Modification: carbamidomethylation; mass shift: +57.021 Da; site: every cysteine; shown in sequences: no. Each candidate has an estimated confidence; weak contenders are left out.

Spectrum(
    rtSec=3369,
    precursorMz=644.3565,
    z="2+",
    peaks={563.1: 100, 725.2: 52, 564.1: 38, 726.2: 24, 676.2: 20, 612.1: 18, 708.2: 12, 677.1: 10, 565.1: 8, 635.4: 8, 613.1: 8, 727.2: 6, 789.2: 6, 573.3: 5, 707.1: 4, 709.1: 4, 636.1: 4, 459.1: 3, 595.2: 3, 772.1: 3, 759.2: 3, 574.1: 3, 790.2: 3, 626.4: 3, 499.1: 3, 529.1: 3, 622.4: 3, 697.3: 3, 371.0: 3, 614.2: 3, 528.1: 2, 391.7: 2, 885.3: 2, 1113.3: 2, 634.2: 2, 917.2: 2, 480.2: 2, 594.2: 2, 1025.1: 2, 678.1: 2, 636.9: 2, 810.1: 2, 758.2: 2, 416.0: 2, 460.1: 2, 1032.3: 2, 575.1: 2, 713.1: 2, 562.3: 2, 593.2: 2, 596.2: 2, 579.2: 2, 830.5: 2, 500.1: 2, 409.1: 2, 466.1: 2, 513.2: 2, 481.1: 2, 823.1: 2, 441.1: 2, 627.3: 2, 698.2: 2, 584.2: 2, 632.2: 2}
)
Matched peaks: 466.1 (y3) | 563.1 (y4) | 676.2 (y5) | 789.2 (y6) | 459.1 (y7^2) | 1032.3 (y8) | 573.3 (y9^2) | 371.0 (b4) | 499.1 (b5) | 612.1 (b6) | 725.2 (b7) | 594.2 (b6-H2O) | 595.2 (b6-NH3) | 708.2 (b7-NH3) | 697.3 (a7) | 635.4 (parent-H2O^2) | 564.1 (y4+i) | 613.1 (b6+i) | 677.1 (y5+i) | 709.1 (b7-NH3+i) | 726.2 (b7+i) | 790.2 (y6+i)
Potential peptides:
1. AALDQLLPYQR, firm
Formula: C58H94N16O17
Cleavages seen: 7 of 10
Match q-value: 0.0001
Precursor neutral mass: 1286.698 Da

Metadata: The enzyme used for digestion was trypsin. Ion dissociation was performed by CID. Fragments were measured at unit resolution, so match them within 0.5 m/z.